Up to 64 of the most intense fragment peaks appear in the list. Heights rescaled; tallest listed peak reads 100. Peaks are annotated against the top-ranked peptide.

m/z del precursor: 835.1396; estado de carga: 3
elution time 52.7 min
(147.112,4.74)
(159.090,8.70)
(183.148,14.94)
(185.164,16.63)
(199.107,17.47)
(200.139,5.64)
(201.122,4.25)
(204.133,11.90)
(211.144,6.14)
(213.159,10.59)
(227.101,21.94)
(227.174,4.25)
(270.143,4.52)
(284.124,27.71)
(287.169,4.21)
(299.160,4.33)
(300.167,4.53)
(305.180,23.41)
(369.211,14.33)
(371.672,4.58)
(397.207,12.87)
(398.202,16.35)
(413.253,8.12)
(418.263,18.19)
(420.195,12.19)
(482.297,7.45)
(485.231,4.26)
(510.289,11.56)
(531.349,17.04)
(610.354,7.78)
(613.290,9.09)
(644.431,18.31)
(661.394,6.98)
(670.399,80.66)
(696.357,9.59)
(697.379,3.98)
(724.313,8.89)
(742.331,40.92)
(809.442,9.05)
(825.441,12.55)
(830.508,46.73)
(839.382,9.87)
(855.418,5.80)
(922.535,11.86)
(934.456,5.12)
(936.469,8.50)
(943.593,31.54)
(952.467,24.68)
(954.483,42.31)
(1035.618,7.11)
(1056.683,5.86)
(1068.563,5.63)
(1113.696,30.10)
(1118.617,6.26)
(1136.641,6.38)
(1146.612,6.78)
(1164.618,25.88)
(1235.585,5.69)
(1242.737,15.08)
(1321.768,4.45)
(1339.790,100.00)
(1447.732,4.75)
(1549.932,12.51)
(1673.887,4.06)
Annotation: 147.112 -> y1 +K | 204.133 -> y2 +G | 305.180 -> y3 +T | 418.263 -> y4 +L | 531.349 -> y5 +L | 644.431 -> y6 +L | 830.508 -> y7 +W | 943.593 -> y8 +L | 1056.683 -> y9 +L | 1113.696 -> y10 +G | 1242.737 -> y11 +E | 1339.790 -> y12 +P | 670.399 -> y12^2+ | 1549.932 -> y14 +PL | 213.159 -> b2 +VL | 482.297 -> b5 +PTA | 610.354 -> b6 +Q | 697.379 -> b7 +S | 825.441 -> b9 +GA | 954.483 -> b10 +E | 1164.618 -> b12 +PL | 1447.732 -> b15 +PEG | 1673.887 -> b17 +LL | 287.169 -> y3-18 | 201.122 -> y4-17^2+ | 1321.768 -> y12-18 | 661.394 -> y12-18^2+ | 936.469 -> b10-18 | 1146.612 -> b12-18 | 185.164 -> a2 | 183.148 -> int(LP-28) | 199.107 -> int(PT) | 211.144 -> int(LP) | 227.101 -> int(EP) | 227.174 -> int(LL) | 270.143 -> int(PTA) | 284.124 -> int(PEG) | 300.167 -> int(LW) | 397.207 -> int(LPEG) | 398.202 -> int(PTAQ) | 413.253 -> int(LLW) | 485.231 -> int(PTAQS) | 510.289 -> int(PEGLL) | 159.090 -> Imm-W
Proposed sequence: VLPTAQSGAEPLPEGLLWLLLTGK - almost certain, 99%
Modified residues: none
Theoretical neutral mass: 2502.4098 Da
Explained intensity: 78%
Bonds covered: 18 of 23
Neutral mass: 2502.397 Da
Residues whose order the peaks leave open: V1-L2, P3-A5, G8-A9, P11-L12

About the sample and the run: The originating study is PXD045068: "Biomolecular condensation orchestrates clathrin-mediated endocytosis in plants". Organism(s): Arabidopsis thaliana. Sample details: strain: PSB-D; material: cell suspension culture. Enzyme used for proteolysis: trypsin. These spectra were measured on Q Exactive.